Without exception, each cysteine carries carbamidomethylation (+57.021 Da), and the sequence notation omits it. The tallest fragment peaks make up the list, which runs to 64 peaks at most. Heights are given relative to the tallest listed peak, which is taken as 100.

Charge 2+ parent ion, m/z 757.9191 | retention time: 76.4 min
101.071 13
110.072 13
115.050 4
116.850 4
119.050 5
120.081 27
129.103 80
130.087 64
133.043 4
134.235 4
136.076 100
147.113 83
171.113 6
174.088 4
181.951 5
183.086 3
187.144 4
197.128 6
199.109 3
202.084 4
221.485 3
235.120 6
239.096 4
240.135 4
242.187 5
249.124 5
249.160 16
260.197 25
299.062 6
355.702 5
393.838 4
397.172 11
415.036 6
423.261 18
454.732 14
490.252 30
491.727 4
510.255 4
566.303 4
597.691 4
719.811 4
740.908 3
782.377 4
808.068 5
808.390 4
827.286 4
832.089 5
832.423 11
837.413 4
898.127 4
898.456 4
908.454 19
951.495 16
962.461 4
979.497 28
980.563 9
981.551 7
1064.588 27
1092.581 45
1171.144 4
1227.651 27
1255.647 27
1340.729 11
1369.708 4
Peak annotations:
147.113,y1
260.197,y2
423.261,y3
397.172,b4
510.255,b5
908.454,b8
454.732,b8^2
979.497,b9
490.252,b9^2
1092.581,b10
1255.647,b11
129.103,y1-H2O
130.087,y1-NH3
242.187,y2-H2O
962.461,b9-NH3
1064.588,a10
1227.651,a11
171.113,int(PT-CO)
199.109,int(PT)
101.071,immonium Q
136.076,immonium Y
Proposed peptide: [-17.0265]-QSPTLQRNALYIK
Assignment confidence: highly likely
Modifications: cyclisation to pyroglutamate on the N-terminus | Chemical formula: C68H111N19O20 | Theoretical neutral mass: 1513.8253 Da | Mass error: -1.1 ppm | Cleavages seen: 7 of 12 | Stretches of unproven order: Q1-T4, Q6-N8

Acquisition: The origin of the sample is Mus musculus. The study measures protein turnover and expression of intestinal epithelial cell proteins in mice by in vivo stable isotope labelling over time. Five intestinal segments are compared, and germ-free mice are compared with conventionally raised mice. Epithelial cells were lysed in boiling SDS buffer, digested with LysC by FASP and fractionated by SAX into pH fractions. Mucus samples were prepared by FASP with guanidinium chloride. Analysis was by nanoLC-MS/MS on a Q Exactive. Recorded for this sample: fraction: SAX fraction pH 11. Dissociation method: HCD.